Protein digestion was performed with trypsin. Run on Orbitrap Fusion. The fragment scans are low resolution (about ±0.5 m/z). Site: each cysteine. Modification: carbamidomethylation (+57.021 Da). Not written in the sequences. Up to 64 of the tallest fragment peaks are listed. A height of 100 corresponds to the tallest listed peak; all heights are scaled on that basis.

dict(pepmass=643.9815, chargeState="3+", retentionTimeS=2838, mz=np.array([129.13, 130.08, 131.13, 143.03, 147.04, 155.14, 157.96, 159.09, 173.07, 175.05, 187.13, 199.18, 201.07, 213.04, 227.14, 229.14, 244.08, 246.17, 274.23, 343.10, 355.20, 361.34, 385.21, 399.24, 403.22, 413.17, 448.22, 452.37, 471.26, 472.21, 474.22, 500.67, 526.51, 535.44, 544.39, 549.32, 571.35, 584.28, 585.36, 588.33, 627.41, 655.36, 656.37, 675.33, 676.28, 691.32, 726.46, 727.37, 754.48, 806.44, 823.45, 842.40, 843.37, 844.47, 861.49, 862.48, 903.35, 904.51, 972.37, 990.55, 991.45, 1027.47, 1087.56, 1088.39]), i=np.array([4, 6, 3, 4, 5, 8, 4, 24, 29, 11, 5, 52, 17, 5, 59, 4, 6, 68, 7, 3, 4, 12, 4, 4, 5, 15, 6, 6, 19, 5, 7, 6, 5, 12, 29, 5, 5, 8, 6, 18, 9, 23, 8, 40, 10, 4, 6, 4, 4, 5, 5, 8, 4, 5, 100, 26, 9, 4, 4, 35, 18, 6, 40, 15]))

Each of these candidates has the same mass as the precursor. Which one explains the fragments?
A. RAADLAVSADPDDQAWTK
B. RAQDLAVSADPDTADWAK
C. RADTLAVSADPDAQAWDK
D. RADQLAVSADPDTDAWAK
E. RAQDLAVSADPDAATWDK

E
Matches among the b and y ions: 1 for A, 12 for B, 7 for C, 13 for D and 15 for E.

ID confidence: 0.99
Identified fragments:
130.08	y(1)-17
147.04	y(1)
159.09	immonium W
244.08	y(2)-18
448.22	y(3)
452.37	y(8)^2
471.26	b(4)
472.21	b(4) isotope
549.32	y(4)
584.28	b(5)
627.41	a(6)
655.36	b(6)
656.37	b(6) isotope
754.48	b(7)
806.44	y(7)
823.45	b(8)-18
903.35	y(8)
904.51	y(8) isotope
1027.47	b(10)